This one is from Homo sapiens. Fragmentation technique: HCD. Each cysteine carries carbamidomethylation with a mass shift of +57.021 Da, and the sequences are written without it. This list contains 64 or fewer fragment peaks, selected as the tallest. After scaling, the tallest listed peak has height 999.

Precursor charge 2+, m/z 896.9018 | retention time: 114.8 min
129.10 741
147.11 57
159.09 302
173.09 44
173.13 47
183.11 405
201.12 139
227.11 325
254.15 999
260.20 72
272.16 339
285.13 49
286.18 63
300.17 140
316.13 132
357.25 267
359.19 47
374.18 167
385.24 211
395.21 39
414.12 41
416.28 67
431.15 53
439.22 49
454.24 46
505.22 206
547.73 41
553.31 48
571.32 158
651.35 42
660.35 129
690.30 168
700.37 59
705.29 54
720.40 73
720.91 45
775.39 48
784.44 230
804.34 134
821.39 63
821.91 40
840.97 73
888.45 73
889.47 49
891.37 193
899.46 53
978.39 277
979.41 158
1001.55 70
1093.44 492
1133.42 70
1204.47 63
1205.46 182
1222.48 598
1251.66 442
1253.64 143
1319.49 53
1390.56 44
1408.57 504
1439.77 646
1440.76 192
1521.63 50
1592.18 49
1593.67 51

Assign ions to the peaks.
159.09 → imm W
173.09 → internal TA
173.13 → a2+
183.11 → b2-H2O+
201.12 → b2+
227.11 → y2+
254.15 → b3-H2O+
272.16 → b3+
285.13 → internal FH
286.18 → internal TAL
300.17 → internal LW
316.13 → internal WE
357.25 → a4+
374.18 → y3+
385.24 → b4+
431.15 → internal WED
505.22 → y4+
553.31 → b5-H2O+
571.32 → b5+
690.30 → y6+
700.37 → b6+
804.34 → y7+
891.37 → y8+
1093.44 → y10+
1204.47 → y11-H2O+
1205.46 → y11-NH3+
1222.48 → y11+
1408.57 → y12+
1521.63 → y13+

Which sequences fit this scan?
VTALWEDSSNGQMFHA
Match probability: 0.99